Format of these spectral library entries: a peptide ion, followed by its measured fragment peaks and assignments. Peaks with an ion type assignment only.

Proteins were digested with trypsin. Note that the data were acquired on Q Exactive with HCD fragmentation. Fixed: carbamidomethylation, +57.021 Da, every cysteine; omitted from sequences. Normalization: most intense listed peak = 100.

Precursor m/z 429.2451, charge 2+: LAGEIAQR
[84.05] 2 imm(E-H2O) / [86.10] 100 imm(L/I) / [101.07] 1 imm(Q) /
[102.06] 3 imm(E) / [112.09] 1 imm(R-NH3) / [157.13] 39 a2 /
[158.09] 3 y1-NH3 / [175.12] 17 y1 / [185.13] 26 b2 /
[242.15] 9 b3 / [258.11] 3 int(AGE) / [286.15] 1 y2-NH3 /
[300.16] 2 int(GEI) / [303.18] 3 y2 / [314.17] 2 int(EIA) /
[343.20] 3 a4 / [371.19] 4 b4 / [374.21] 13 y3 /
[487.30] 16 y4 / [616.34] 3 y5 / [673.36] 35 y6 /
[744.40] 11 y7
Certainty: very strong

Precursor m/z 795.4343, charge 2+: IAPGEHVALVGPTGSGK
[110.07] 2 imm(H) / [129.10] 8 y1-H2O / [147.11] 5 y1 /
[157.10] 4 int(VG) / [157.13] 3 a2 / [185.13] 4 b2 /
[204.14] 4 y2 / [284.12] 4 int(PGE) / [348.19] 2 y4 /
[399.23] 2 y9-H2O^2+ / [421.18] 4 int(PGEH) / [520.25] 7 int(PGEHV) /
[546.29] 5 y6 / [561.81] 4 y12^2+ / [562.32] 2 b12-H2O^2+ /
[591.29] 5 int(PGEHVA) / [603.31] 19 y7 / [605.30] 6 b6 /
[685.36] 2 y8-NH3 / [694.37] 4 y15-H2O^2+ / [702.38] 6 y8 /
[703.37] 100 y15^2+ / [738.89] 11 y16^2+ / [786.92] 4 precursor-NH3^2+ /
[815.46] 5 y9 / [886.50] 14 y10 / [985.56] 7 y11 /
[987.56] 5 b10 / [1122.64] 4 y12 / [1242.66] 2 b13 /
[1405.73] 4 y15
Certainty: very strong